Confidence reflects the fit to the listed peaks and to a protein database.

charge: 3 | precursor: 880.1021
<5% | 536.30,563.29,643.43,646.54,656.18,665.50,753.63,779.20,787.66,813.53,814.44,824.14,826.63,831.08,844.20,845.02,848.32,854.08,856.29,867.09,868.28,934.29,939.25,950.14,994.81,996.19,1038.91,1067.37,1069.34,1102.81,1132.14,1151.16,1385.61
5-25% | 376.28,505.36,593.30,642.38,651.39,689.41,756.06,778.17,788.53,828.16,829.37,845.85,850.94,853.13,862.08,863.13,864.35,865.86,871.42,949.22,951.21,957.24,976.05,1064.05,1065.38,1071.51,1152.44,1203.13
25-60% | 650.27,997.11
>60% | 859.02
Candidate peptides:
  (tmt)-GFESPSDN(deam)SSAM(ox)LLQWHEK(tmt): 0.80
  (tmt)-GFESPSDNSSAM(ox)LLQ(deam)WHEK(tmt): 0.05
These differ only in where the modification sits.
From protein: Actin-related protein 2/3 complex subunit 5 (ARPC5, O15511)
Protein positions: 113-131
Precursor neutral mass: 2637.284 Da
Ion assignments (top candidate): 376.28 y1; 505.36 y2; 563.29 b3; 642.38 y3; 643.43 y3 isotope; 650.27 b4; 651.39 b4 isotope; 828.16 y4; 845.85 y12++; 949.22 b7; 950.14 b7 isotope; 994.81 y15++; 1067.37 b17++; 1069.34 y6; 1102.81 y17++

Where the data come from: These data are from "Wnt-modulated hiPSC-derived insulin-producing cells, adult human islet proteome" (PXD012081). The sample material stems from Homo sapiens. Protein digestion was performed with trypsin. MS instrument: Orbitrap Fusion | fragmentation: CID. Expect fragment mass errors of up to 0.5 m/z.